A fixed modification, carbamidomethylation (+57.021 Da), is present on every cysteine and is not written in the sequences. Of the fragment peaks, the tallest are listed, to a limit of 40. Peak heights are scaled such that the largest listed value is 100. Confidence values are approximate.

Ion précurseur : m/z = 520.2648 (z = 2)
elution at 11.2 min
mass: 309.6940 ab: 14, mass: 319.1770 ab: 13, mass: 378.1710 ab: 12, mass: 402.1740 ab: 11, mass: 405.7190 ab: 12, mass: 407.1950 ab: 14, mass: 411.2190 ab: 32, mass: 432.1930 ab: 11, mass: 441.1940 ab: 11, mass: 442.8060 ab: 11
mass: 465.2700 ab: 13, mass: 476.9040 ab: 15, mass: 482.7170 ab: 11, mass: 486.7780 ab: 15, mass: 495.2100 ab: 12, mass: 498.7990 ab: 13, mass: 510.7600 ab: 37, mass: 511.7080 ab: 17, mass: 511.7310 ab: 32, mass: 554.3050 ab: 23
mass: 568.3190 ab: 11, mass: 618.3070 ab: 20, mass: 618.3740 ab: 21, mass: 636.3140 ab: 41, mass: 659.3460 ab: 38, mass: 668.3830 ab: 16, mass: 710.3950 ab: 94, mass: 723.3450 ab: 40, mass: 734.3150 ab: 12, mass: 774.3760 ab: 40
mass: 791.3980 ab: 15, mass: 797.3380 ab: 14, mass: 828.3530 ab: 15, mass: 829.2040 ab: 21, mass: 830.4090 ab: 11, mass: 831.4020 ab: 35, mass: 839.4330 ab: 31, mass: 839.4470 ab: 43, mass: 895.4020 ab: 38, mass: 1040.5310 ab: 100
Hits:
1. AEEGVEHLR - fairly confident
Modifications: none
Chemical formula: C43H70N14O16
Theoretical neutral mass: 1038.5094 Da
Error: +5.4 ppm
Cleavages seen: 3 of 8
Order not shown by the fragments: A1-E2, G4-V5, E6-R9
Fragment annotation:
mz,ion
411.2190,y7-H2O(2+)
554.3050,y4
710.3950,y6
734.3150,b7-H2O
839.4330,y7

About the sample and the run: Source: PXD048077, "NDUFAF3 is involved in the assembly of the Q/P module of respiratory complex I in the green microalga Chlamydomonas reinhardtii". Taxonomy: Chlamydomonas reinhardtii. Recorded for this sample: material: purified mitochondria; extract: immunoprecipitation eluate. Enzyme: trypsin. Mass spectrometer: Q Exactive.